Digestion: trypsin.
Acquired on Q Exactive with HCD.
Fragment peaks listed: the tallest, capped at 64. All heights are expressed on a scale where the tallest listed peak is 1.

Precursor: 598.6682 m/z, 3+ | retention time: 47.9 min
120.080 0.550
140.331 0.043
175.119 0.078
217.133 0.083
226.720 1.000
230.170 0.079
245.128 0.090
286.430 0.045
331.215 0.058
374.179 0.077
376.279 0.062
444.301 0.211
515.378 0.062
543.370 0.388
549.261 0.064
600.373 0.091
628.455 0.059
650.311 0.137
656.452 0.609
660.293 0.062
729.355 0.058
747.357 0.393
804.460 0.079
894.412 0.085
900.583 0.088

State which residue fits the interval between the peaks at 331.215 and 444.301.
Observed 113.086, residue mass 113.084, matched to leucine or isoleucine (L/I).

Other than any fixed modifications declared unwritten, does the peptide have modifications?
Yep: a TMT 6/10/11-plex tag on the N-terminus.

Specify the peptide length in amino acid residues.
Number of residues: 14.

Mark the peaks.
- 175.119: y1
- 549.261: y5
- 650.311: y6
- 747.357: y7
- 374.179: y7++
- 894.412: y8
- 331.215: b1
- 444.301: b2
- 543.370: b3
- 656.452: b4
- 900.583: b6
- 729.355: y7-H2O
- 515.378: a3
- 628.455: a4
- 217.133: PF-CO internal
- 245.128: PF internal
- 120.080: Imm-F
- 230.170: whole tag

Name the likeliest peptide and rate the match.
[TMT6plex]-TLVLPFFPTGTSER [secure]

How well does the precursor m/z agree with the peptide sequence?
The error is -5.5 ppm relative to the theoretical m/z of 598.6715.

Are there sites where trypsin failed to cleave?
Missed cleavages: none.